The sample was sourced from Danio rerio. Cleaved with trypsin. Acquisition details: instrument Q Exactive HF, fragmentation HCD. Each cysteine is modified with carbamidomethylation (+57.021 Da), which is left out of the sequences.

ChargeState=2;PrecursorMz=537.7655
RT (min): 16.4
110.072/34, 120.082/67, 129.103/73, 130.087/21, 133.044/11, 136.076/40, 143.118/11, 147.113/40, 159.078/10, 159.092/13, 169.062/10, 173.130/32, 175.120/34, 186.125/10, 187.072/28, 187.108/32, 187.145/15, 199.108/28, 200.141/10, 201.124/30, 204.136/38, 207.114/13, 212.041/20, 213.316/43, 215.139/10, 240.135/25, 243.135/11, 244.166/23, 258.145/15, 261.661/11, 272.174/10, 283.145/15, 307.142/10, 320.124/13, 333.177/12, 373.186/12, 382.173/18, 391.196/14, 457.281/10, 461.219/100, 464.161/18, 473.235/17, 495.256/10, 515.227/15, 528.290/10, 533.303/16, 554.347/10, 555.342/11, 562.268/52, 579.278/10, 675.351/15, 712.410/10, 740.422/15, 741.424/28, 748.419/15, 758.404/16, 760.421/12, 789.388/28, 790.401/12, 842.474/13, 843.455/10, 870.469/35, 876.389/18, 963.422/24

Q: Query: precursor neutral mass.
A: The calculation (m/z − 1.00728) × 2 returns 1073.516 Da.

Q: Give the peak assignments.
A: 129.103 -> y1-H2O; 130.087 -> y1-NH3; 133.044 -> Imm-C(cam); 147.113 -> y1; 159.078 -> a2; 169.062 -> b2-H2O; 187.072 -> b2; 258.145 -> a3; 307.142 -> y2; 382.173 -> b4-H2O; 461.219 -> y4; 495.256 -> b5-H2O; 562.268 -> y5; 675.351 -> y6; 789.388 -> y7

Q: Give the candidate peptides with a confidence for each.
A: EGVNLTPGCK [secure, 99%]

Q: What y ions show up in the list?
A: y1, y2, y4, y5, y6 and y7.

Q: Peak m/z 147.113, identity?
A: The ion at m/z 147.113 is y1, corresponding to the last residue (K), charge 1+.

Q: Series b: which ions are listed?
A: b2.

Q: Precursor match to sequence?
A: The theoretical m/z is 537.7660, which gives an error of -1.0 ppm.